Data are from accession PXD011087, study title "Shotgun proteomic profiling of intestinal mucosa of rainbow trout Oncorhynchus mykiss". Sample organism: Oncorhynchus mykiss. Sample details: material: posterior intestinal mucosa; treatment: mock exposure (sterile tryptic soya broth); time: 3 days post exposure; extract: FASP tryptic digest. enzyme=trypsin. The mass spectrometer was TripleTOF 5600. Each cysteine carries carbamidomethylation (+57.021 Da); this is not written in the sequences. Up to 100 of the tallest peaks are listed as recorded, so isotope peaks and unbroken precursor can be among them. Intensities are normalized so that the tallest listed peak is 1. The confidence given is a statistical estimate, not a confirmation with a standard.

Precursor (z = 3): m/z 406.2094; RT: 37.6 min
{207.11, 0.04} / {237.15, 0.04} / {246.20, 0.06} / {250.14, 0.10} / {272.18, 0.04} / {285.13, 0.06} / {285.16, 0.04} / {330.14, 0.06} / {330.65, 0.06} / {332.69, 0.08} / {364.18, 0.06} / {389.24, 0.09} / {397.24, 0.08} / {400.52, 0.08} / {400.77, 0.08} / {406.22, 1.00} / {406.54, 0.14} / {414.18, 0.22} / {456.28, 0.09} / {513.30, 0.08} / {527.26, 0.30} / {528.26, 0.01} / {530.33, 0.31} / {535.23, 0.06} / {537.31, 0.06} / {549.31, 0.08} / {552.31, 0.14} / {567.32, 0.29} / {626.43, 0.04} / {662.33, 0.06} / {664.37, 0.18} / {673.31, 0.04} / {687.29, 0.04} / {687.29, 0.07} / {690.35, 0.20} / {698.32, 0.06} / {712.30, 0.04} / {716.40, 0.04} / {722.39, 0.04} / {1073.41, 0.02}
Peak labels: y4++ (237.15), y5+ +G (530.33), y6+ +C (690.35), b2+ +FH (285.13), b3+ +E (414.18), b4+ +I (527.26), b5+ +C (687.29), y4-NH3+ (456.28), y5-NH3+ (513.30), precursor-NH3+++ (400.52)
First choice: FHEICGNLVK - 0.90
Modifications: only the fixed ones; Formula: C54H85N15O15S; Precursor mass error: -0.5 ppm; Share of listed intensity explained: 32%; Bonds covered: 5 of 9; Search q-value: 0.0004; Precursor neutral mass: 1215.606 Da; Stretches of unproven order: F1-H2, N7-K10